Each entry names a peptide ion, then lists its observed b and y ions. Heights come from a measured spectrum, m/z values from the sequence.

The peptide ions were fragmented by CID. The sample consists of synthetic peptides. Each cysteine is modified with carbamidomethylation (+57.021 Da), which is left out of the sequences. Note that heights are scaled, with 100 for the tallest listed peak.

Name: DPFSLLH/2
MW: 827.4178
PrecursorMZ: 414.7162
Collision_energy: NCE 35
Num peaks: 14
156.077 17 y1
213.087 34 b2
235.142 5 y4^2+
269.161 14 y2
308.676 73 y5^2+
357.203 67 y6^2+
360.155 40 b3
382.245 33 y3
447.187 13 b4
469.277 94 y4
560.271 4 b5
616.345 100 y5
673.356 14 b6
713.398 1 y6

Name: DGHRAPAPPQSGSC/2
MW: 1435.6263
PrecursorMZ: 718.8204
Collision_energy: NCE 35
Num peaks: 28
266.081 2 y2
310.115 2 b3
323.102 2 y3
410.134 4 y4
466.216 10 b4
514.257 4 b10^2+
537.253 13 b5
538.193 4 y5
557.773 6 b11^2+
564.267 1 y11^2+
586.284 6 b12^2+
629.800 14 b13^2+
632.796 14 y12^2+
634.306 4 b6
635.245 10 y6
661.307 25 y13^2+
705.343 83 b7
732.298 100 y7
802.395 7 b8
803.335 4 y8
899.448 2 b9
900.388 14 y9
971.425 12 y10
1027.507 9 b10
1114.539 1 b11
1127.526 8 y11
1171.560 1 b12
1258.592 1 b13

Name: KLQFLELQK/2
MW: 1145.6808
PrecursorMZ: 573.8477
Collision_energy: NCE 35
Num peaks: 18
242.186 19 b2
259.160 1 b4^2+
275.171 7 y2
370.245 11 b3
388.255 36 y3
389.229 12 y6^2+
436.766 2 b7^2+
453.258 1 y7^2+
500.795 8 b8^2+
509.800 3 y8^2+
517.298 36 y4
630.382 45 y5
759.440 53 b6
777.451 71 y6
872.524 34 b7
905.509 82 y7
1000.583 43 b8
1018.593 100 y8

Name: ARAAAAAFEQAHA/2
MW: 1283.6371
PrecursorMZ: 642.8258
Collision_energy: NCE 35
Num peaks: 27
227.114 14 y2
228.146 2 b2
292.169 1 b7^2+
298.151 4 y3
299.183 3 b3
365.703 2 b8^2+
370.220 2 b4
426.210 6 y4
430.225 5 b9^2+
441.257 5 b5
458.220 1 y9^2+
494.254 9 b10^2+
512.294 15 b6
529.773 9 b11^2+
555.252 10 y5
583.331 19 b7
598.302 100 b12^2+
607.307 31 y12^2+
702.321 10 y6
730.399 15 b8
773.358 7 y7
844.395 4 y8
859.442 21 b9
915.432 4 y9
986.469 4 y10
987.501 24 b10
1058.538 87 b11

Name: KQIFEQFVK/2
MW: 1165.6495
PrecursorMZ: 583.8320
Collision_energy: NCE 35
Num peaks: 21
246.181 10 y2
257.161 8 b2
259.160 1 b4^2+
370.245 13 b3
387.711 2 b6^2+
393.250 13 y3
399.213 6 y6^2+
455.755 2 y7^2+
461.245 6 b7^2+
510.779 29 b8^2+
517.313 10 b4
519.785 8 y8^2+
521.308 25 y4
646.356 17 b5
650.351 22 y5
774.414 13 b6
797.419 73 y6
910.503 100 y7
921.483 31 b7
1020.551 56 b8
1038.562 99 y8

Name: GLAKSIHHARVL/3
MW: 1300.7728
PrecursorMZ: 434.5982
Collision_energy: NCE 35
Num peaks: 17
171.113 6 b2
242.150 7 b3
298.187 88 y5^2+
354.214 11 b7^2+
366.717 11 y6^2+
370.245 2 b4
387.271 3 y3
422.743 26 b8^2+
458.309 40 y4
466.775 18 y8^2+
530.822 14 y9^2+
536.312 3 b10^2+
566.341 31 y10^2+
570.361 2 b6
595.367 100 y5
707.420 26 b7
732.426 4 y6

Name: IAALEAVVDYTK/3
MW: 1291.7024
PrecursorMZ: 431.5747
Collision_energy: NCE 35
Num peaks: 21
147.113 18 y1
185.128 11 b2
248.160 1 y2
256.166 3 b3
263.629 2 y4^2+
313.163 61 y5^2+
362.697 28 y6^2+
369.250 9 b4
398.216 18 y7^2+
411.224 13 y3
498.292 16 b5
519.279 2 y9^2+
526.251 38 y4
554.798 20 y10^2+
569.329 100 b6
590.316 8 y11^2+
625.319 95 y5
668.398 56 b7
724.388 8 y6
767.466 1 b8
795.425 3 y7

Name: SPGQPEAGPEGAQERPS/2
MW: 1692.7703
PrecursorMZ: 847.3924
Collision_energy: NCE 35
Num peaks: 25
370.172 2 b4
488.246 2 y4
549.762 4 y11^2+
596.267 3 b6
614.284 6 y12^2+
616.305 11 y5
662.810 6 y13^2+
667.305 1 b7
726.839 46 y14^2+
744.363 16 y7
746.345 12 b15^2+
755.350 100 y15^2+
794.871 3 b16^2+
803.876 37 y16^2+
821.379 3 b9
873.406 9 y8
950.421 4 b10
970.459 2 y9
1027.480 4 y10
1078.480 3 b12
1098.517 56 y11
1227.560 15 y12
1324.613 9 y13
1452.671 4 y14
1509.693 8 y15

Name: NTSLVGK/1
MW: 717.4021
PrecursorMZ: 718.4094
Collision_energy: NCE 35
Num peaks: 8
204.134 5 y2
216.098 24 b2
303.203 90 y3
416.287 100 y4
503.319 60 y5
515.282 76 b5
572.304 22 b6
604.366 19 y6